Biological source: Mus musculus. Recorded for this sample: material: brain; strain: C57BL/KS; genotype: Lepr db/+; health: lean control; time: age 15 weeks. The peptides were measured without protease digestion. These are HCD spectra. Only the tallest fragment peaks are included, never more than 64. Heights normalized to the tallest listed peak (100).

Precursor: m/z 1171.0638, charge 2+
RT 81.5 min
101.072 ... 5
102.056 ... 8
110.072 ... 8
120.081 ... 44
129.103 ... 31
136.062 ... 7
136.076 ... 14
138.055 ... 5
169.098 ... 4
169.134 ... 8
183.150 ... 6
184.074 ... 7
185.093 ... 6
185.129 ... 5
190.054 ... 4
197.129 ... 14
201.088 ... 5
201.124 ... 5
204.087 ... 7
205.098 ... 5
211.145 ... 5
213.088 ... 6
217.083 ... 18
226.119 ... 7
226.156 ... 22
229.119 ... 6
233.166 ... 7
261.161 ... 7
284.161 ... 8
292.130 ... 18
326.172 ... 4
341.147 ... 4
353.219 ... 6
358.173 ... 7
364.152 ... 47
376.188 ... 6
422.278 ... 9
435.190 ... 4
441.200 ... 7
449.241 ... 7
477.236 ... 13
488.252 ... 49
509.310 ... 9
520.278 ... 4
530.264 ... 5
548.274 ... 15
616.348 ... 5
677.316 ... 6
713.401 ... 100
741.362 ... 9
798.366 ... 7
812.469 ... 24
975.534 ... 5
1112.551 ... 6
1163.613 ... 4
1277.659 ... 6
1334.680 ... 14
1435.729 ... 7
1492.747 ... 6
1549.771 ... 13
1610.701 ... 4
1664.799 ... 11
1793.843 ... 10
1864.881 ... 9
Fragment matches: [(205.098, "y1"), (292.130, "y2"), (488.252, "y4"), (616.348, "y5"), (713.401, "y6"), (812.469, "y7"), (975.534, "y8"), (1163.613, "y10"), (1277.659, "y12"), (1334.680, "y13"), (1435.729, "y14"), (1492.747, "y15"), (1549.771, "y16"), (1664.799, "y17"), (1793.843, "y18"), (1864.881, "y19"), (217.083, "b2"), (364.152, "b3"), (477.236, "b4"), (548.274, "b5"), (677.316, "b6"), (530.264, "b5-H2O"), (1610.701, "b17-H2O"), (449.241, "a4"), (520.278, "a5"), (169.134, "VP-CO internal"), (185.129, "LA internal"), (197.129, "VP internal"), (201.088, "AE internal"), (226.156, "PK internal"), (233.166, "FL-CO internal"), (261.161, "FL internal"), (284.161, "PVS internal"), (376.188, "DFL internal"), (422.278, "VPKP internal"), (509.310, "PKPVS internal"), (102.056, "imm. E"), (120.081, "imm. F"), (136.076, "imm. Y")]
Best hit: TDFLAEDGGTGGGSTYVPKPVSW (prob. 0.99)
Chemical formula: C105H153N25O36
Theoretical neutral mass: 2340.0910 Da
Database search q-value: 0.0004
Protein's organism: Mus musculus
Neutral mass: 2340.113 Da
Order not fixed by the main ion series: T1-D2, S14-T15, P20-V21